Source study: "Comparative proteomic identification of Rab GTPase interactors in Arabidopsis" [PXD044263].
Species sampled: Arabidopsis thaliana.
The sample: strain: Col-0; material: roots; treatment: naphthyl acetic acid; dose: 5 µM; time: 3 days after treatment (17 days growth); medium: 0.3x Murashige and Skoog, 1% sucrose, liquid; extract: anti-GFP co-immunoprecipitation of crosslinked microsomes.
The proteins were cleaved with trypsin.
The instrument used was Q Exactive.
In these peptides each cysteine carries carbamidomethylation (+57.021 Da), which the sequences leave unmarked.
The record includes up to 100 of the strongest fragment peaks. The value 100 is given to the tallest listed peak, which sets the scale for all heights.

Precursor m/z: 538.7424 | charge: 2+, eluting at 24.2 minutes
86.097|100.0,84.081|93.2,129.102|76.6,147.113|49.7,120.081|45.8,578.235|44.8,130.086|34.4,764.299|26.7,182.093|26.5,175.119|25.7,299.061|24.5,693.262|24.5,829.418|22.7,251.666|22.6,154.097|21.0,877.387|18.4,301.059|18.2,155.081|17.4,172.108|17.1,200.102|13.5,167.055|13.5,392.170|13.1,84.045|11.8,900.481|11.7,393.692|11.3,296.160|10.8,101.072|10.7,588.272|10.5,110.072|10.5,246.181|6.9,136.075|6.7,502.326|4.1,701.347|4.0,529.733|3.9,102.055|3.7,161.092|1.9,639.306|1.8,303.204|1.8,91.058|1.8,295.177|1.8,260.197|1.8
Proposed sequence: QALADGEGCR (almost certain)
Modifications: only the fixed ones
Theoretical neutral mass: 1075.4717 Da
Explained intensity: 41%
Bond coverage: 6 of 9
Order taken from the database: Q1-A2, G6-E7, G8-C9
Fragment assignments:
86.097,imm(L/I)
578.235,y5
764.299,y7
182.093,b2-18
175.119,y1
693.262,y6
877.387,y8
172.108,a2
200.102,b2
392.170,y3
84.045,imm(E-18)
296.160,b3-17
101.072,a1
529.733,p-18(2+)
102.055,imm(E)
295.177,b3-18